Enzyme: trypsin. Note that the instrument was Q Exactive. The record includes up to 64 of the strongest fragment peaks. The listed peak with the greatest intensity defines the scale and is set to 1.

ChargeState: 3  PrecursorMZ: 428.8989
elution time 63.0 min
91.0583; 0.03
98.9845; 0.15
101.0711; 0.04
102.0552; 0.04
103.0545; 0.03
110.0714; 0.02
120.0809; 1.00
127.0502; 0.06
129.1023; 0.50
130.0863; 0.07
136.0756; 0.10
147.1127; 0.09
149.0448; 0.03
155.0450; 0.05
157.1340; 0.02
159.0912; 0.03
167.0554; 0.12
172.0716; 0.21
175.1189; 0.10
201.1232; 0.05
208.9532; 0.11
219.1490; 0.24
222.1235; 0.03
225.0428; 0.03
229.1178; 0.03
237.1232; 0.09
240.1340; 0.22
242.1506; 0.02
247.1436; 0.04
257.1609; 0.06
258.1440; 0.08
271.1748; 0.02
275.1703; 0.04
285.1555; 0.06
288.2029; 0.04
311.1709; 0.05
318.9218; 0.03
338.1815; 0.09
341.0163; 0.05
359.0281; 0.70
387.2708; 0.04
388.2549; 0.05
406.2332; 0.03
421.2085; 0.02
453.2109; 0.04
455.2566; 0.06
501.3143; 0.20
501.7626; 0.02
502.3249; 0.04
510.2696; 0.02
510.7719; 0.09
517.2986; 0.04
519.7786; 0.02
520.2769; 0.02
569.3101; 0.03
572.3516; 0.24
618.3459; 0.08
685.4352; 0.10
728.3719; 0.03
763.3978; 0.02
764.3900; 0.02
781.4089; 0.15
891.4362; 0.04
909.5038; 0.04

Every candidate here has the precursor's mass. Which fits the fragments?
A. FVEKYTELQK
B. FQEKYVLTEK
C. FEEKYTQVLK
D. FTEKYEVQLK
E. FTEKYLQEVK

The answer is A, FVEKYTELQK. b and y ion matches: 11 for A, 2 for B, 2 for C, 3 for D and 2 for E.

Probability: 0.99
Labelled peaks: 120.0809 is Imm-F, 129.1023 is y1-H2O, 219.1490 is a2, 781.4089 is y6, 136.0756 is Imm-Y, 510.7719 is y8-H2O^2+, 147.1127 is y1, 618.3459 is y5, 258.1440 is y2-NH3, 130.0863 is y1-NH3, 455.2566 is y7^2+, 257.1609 is y2-H2O, 388.2549 is y3, 247.1436 is b2, 102.0552 is Imm-E, 275.1703 is y2, 909.5038 is y7, 101.0711 is Imm-Q, 517.2986 is y4, 569.3101 is y9^2+, 520.2769 is VEKY internal, 519.7786 is y8^2+, 421.2085 is EKY internal, 763.3978 is y6-H2O
Looks chimeric with: GNLANVIR, charge 2, m/z 428.75; its peaks: 172.0716 is b2, 175.1189 is y1, 285.1555 is b3, 288.2029 is y2, 387.2708 is y3, 501.3143 is y4, 572.3516 is y5, 685.4352 is y6